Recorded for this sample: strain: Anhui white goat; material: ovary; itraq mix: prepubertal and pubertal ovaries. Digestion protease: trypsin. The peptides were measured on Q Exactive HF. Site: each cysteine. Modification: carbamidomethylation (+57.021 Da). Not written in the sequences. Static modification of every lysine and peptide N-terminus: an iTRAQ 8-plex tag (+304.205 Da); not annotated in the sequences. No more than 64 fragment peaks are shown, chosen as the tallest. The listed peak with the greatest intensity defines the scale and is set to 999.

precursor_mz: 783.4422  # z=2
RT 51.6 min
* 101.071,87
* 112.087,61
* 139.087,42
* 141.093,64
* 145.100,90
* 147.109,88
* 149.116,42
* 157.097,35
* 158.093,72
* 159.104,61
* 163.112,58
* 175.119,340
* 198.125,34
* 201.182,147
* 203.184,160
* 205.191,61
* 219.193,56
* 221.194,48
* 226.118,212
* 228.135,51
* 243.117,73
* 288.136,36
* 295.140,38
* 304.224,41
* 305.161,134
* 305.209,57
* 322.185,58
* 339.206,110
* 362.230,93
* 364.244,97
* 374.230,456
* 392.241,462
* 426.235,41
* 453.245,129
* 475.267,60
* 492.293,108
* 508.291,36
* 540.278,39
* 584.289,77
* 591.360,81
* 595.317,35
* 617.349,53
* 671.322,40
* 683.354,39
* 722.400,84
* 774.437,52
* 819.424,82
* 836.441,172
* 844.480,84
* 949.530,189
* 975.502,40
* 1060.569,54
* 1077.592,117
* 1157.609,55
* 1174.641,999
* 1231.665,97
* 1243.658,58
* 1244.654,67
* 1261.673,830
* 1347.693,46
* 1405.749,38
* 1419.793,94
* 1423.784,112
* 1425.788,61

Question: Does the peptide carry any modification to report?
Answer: No, there is none to report.

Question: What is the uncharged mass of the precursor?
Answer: From (m/z − 1.00728) × 2 we get 1564.870 Da.

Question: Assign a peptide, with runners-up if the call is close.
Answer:
* SPQLNMVGLFR (0.99)

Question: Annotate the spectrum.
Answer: immonium Q = 101.071, immonium R-NH3 = 112.087, internal-VG = 157.097, y1-NH3 = 158.093, y1 = 175.119, internal-PQ-CO = 198.125, internal-PQ = 226.118, internal-LN = 228.135, internal-MVG = 288.136, y2-NH3 = 305.161, tag ion = 305.209, y2 = 322.185, a1 = 364.244, b1 = 392.241, internal-PQLN = 453.245, y8++ = 475.267, y4 = 492.293, internal-PQLNM = 584.289, y5 = 591.360, b3 = 617.349, internal-PQLNMV = 683.354, y6 = 722.400, precursor-H2O++ = 774.437, y7-NH3 = 819.424, y7 = 836.441, b5 = 844.480, y8 = 949.530, y9-NH3 = 1060.569, y9 = 1077.592, y10-NH3 = 1157.609, y10 = 1174.641

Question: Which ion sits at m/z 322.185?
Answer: The peak at m/z 322.185 is the ion y2, which here means the last 2 residues (FR), charge 1+.

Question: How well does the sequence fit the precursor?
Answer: Theory gives m/z 783.4424; the error is then -0.2 ppm.

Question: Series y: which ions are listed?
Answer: y1, y2, y4, y5, y6, y7, y8, y9 and y10.

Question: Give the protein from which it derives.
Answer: Mitochondrial adenyl nucleotide antiporter SLC25A24 (SLC25A24, A0A452FU92), residues 422 to 432 (other genes whose proteins hold it: 2).